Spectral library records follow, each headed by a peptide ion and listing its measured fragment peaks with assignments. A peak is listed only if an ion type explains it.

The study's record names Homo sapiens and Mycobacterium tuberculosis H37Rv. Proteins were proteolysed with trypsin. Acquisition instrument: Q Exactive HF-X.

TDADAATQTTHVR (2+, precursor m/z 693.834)
175.1190 [24] [y1];
187.0720 [8] [int. DA];
189.0870 [18] [a2];
217.0820 [59] [b2];
258.1090 [16] [int. ADA];
270.1090 [9] [b3-H2O];
274.1880 [12] [y2];
288.1190 [27] [b3];
302.0980 [11] [int. DAD];
373.1350 [13] [int. DADA];
385.1360 [10] [b4-H2O];
403.1460 [28] [b4];
411.2460 [11] [y3];
456.1720 [12] [b5-H2O];
457.2450 [8] [y8²⁺];
474.1830 [14] [b5];
492.7680 [9] [y9²⁺];
512.2950 [10] [y4];
527.2120 [9] [b6-H2O];
585.8000 [9] [y11²⁺];
613.3420 [33] [y5];
684.8280 [11] [p-H2O²⁺];
741.3970 [32] [y6];
824.4420 [9] [y7-H2O];
842.4470 [100] [y7];
896.4630 [10] [y8-NH3];
913.4880 [81] [y8];
984.5240 [43] [y9];
1099.5490 [29] [y10];
1170.5870 [19] [y11]
Probability correct: 0.99

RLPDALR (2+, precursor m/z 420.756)
112.0870 [19] [Imm-R-NH3];
157.1080 [18] [y1-H2O];
157.1340 [8] [int. AL-CO];
158.0920 [19] [y1-NH3];
175.1190 [100] [y1];
183.1490 [13] [int. LP-CO];
185.1280 [6] [int. AL];
211.1440 [6] [int. LP];
242.1980 [11] [a2];
253.1660 [9] [b2-NH3];
270.1920 [8] [b2];
271.1760 [9] [y2-NH3];
284.1250 [6] [int. PDA];
286.1630 [9] [y5²⁺];
288.2030 [5] [y2];
359.2400 [92] [y3];
411.7470 [8] [p-H2O²⁺];
412.2420 [41] [p-NH3²⁺];
465.2460 [15] [b4-NH3];
482.2720 [82] [b4];
553.3090 [60] [b5];
571.3190 [48] [y5];
638.3970 [26] [a6];
666.3930 [21] [b6];
684.4060 [25] [y6]
Probability correct: 0.98